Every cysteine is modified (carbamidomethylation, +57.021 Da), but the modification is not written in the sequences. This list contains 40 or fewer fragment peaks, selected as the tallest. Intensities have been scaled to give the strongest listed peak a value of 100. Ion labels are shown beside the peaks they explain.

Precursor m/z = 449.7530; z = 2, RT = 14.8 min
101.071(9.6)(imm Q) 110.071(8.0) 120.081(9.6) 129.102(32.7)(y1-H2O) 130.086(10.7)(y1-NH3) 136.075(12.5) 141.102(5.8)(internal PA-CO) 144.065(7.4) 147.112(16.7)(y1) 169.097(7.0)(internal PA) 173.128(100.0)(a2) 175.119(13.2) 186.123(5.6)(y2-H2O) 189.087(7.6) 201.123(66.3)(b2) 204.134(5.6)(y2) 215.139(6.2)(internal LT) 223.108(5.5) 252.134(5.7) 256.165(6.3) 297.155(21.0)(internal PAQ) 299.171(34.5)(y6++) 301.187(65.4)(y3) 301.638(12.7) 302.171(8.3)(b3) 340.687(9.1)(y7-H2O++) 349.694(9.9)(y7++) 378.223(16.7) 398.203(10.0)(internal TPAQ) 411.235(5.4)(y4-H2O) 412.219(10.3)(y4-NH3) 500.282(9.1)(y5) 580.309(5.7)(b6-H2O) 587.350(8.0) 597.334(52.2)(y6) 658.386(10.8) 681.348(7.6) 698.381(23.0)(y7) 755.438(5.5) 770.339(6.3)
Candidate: SLTPAQPGK
Confidence in the match: firm
Molecular formula: C39H67N11O13
Calculated mass: 897.4920 Da
Matched intensity: 79%
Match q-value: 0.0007
Order not shown by the fragments: S1-L2, A5-Q6

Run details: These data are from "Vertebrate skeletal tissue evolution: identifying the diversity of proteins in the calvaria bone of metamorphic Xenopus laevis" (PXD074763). The sample material stems from Xenopus laevis. Conditions of this sample: material: calvaria bone (frontoparietal); time: stage NF60 (metamorphic tadpole). Proteolytic enzyme: trypsin. The spectra come from Q Exactive HF-X, and fragmentation was by HCD.